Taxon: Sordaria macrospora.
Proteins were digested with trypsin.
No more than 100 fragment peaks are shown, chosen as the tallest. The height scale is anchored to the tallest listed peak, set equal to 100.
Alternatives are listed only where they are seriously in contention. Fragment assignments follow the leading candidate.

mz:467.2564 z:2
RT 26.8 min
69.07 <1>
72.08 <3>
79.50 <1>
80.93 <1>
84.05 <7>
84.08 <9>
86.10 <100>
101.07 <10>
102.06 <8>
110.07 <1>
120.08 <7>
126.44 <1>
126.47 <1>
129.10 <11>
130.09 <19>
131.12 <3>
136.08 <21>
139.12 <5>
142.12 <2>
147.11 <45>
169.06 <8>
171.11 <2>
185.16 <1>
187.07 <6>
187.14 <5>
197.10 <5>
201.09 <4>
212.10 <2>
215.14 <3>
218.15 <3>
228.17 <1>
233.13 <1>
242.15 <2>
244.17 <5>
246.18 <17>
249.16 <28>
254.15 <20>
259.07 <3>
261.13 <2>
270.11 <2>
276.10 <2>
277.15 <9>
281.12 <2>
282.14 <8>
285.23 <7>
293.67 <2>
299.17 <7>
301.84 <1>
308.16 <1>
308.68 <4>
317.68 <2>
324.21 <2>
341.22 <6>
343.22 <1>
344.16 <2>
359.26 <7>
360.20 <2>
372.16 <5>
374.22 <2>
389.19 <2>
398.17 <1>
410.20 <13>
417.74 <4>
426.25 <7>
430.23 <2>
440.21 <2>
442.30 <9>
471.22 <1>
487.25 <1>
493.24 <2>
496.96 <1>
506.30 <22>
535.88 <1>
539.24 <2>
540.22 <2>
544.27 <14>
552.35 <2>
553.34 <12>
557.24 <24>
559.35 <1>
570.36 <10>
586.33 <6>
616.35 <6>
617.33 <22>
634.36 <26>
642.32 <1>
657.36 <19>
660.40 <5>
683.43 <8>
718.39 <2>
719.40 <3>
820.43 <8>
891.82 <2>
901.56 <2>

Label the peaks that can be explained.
{"86.10": "Imm-L/I", "147.11": "y1", "249.16": "a2", "136.08": "Imm-Y", "657.36": "y7", "130.09": "y1-NH3", "544.27": "y6", "129.10": "y1-H2O", "84.08": "Imm-K-NH3", "277.15": "b2", "820.43": "y8", "218.15": "y2", "212.10": "int. GGP", "430.23": "y4", "270.11": "int. GPD", "487.25": "y5"}

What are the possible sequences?
LYLGGPDAK
Estimated confidence: 98%
Other contenders: none

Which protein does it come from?
DEAD/DEAH box helicase (SMACR_01134, A0A8S8ZM46), residues 1388 to 1396.